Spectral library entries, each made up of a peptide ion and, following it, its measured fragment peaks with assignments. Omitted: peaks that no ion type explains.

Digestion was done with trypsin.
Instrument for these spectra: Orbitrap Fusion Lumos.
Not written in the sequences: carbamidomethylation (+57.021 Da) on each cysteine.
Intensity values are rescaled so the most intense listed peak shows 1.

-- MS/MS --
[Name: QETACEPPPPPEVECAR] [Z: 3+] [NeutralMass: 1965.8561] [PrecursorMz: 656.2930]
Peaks
167.118: 0.020 <internal-PP-CO>
173.092: 0.014 <internal-TA>
175.119: 0.044 <y1>
195.112: 0.020 <internal-PP>
227.103: 0.038 <internal-EP>
230.114: 0.014 <a2>
232.074: 0.014 <internal-AC>
258.108: 0.023 <b2>
290.081: 0.032 <internal-CE>
341.143: 0.020 <b3-H2O>
342.131: 0.041 <b3-NH3>
359.157: 0.026 <b3>
387.136: 0.049 <internal-CEP>
406.187: 0.028 <y3>
412.182: 0.042 <b4-H2O>
413.170: 0.036 <b4-NH3>
430.191: 0.031 <b4>
535.232: 0.018 <y4>
572.211: 0.020 <b5-H2O>
573.204: 0.020 <b5-NH3>
590.226: 0.085 <b5>
634.297: 0.093 <y5>
701.254: 0.163 <b6-H2O>
719.267: 0.407 <b6>
763.342: 0.044 <y6>
798.308: 0.020 <b7-H2O>
816.322: 0.097 <b7>
860.392: 0.618 <y7>
939.440: 0.015 <y8-H2O>
940.418: 0.070 <y8-NH3>
957.446: 1.000 <y8>
1037.467: 0.014 <y9-NH3>
1054.498: 0.667 <y9>
1151.550: 0.195 <y10>
Certainty: 99%

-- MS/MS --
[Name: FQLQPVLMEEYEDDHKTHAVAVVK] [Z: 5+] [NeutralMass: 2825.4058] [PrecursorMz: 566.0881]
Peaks
169.134: 0.331 <internal-PV-CO>
197.129: 0.044 <internal-PV>
217.137: 0.199 <internal-LM-CO>
233.096: 0.094 <internal-ME-CO>
242.151: 0.058 <internal-QL>
245.133: 0.069 <internal-LM>
246.182: 0.084 <y2>
261.091: 0.099 <internal-ME>
265.119: 0.033 <internal-EY-CO>
276.135: 0.368 <b2>
293.114: 0.027 <internal-EY>
310.213: 0.023 <internal-PVL>
345.251: 0.035 <y3>
370.210: 0.038 <internal-QLQ>
374.178: 0.027 <internal-LME>
389.220: 0.181 <b3>
390.134: 0.050 <internal-MEE>
416.288: 0.076 <y4>
489.283: 0.034 <a4>
500.252: 0.049 <b4-NH3>
515.357: 0.046 <y5>
517.279: 0.490 <b4>
586.390: 0.050 <y6>
597.304: 0.031 <b5-NH3>
614.331: 0.204 <b5>
685.404: 0.148 <a6>
713.399: 0.166 <b6>
723.451: 0.077 <y7>
797.406: 0.023 <y14-H2O++>
824.500: 0.122 <y8>
826.489: 0.054 <b7>
861.928: 0.063 <y15-H2O++>
952.595: 0.098 <y9>
1089.648: 0.260 <y10>
1204.673: 0.082 <y11>
1319.701: 0.200 <y12>
1430.742: 0.114 <y13-H2O>
1448.753: 0.248 <y13>
1594.777: 0.082 <y14-NH3>
1611.815: 0.677 <y14>
1722.850: 0.160 <y15-H2O>
1723.829: 0.253 <y15-NH3>
1740.858: 0.499 <y15>
1851.888: 0.709 <y16-H2O>
1869.897: 1.000 <y16>
2000.940: 0.554 <y17>
2114.021: 0.051 <y18>
Certainty: 99%

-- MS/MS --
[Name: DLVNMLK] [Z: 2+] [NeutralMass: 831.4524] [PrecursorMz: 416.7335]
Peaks
88.038: 0.030 <a1>
104.053: 0.033 <immonium M>
129.102: 0.109 <y1-H2O>
130.086: 0.069 <y1-NH3>
147.113: 0.136 <y1>
201.124: 1.000 <a2>
214.119: 0.275 <internal-VN>
217.136: 0.038 <internal-ML-CO>
218.096: 0.047 <internal-NM-CO>
229.119: 0.134 <b2>
242.187: 0.023 <y2-H2O>
245.131: 0.017 <internal-ML>
246.091: 0.076 <internal-NM>
260.198: 0.164 <y2>
328.185: 0.011 <b3>
345.160: 0.209 <internal-VNM>
359.175: 0.057 <internal-NML>
391.238: 0.107 <y3>
458.246: 0.016 <internal-LVNM>
488.255: 0.055 <y4-NH3>
505.280: 0.207 <y4>
587.324: 0.031 <y5-NH3>
604.350: 0.346 <y5>
Certainty: 98%